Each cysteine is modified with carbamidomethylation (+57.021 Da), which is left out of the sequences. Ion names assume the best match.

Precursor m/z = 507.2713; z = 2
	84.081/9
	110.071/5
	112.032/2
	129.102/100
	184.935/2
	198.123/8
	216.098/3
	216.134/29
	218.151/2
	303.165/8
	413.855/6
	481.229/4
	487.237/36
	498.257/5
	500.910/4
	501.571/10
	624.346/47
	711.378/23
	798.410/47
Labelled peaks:
- 84.081: immonium K-NH3
- 198.123: b2-H2O
- 216.134: b2
- 303.165: b3
- 624.346: y6
- 711.378: y7
- 798.410: y8
Candidate: SKSSPPSPAR (strong)
Mods: none
Formula: C42H72N14O15
Monoisotopic mass: 1012.5302 Da
Precursor error: -2.1 ppm
Matched intensity: 49%
Backbone bonds with an ion: 3 of 9
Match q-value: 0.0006
Protein: Transcriptional regulator, tetR family (PP_3300, Q88HQ3)
Measured neutral mass: 1012.528 Da

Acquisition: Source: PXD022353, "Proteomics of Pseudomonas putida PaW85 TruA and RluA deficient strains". Biological source: Pseudomonas putida KT2440. Sample details: strain: PaW85 (KT2440 isogenic); material: whole cells; genotype: truA deletion; medium: M9 glucose + casamino acids; time: mid-log phase. Proteolysis was carried out with trypsin. Run on LTQ Orbitrap XL.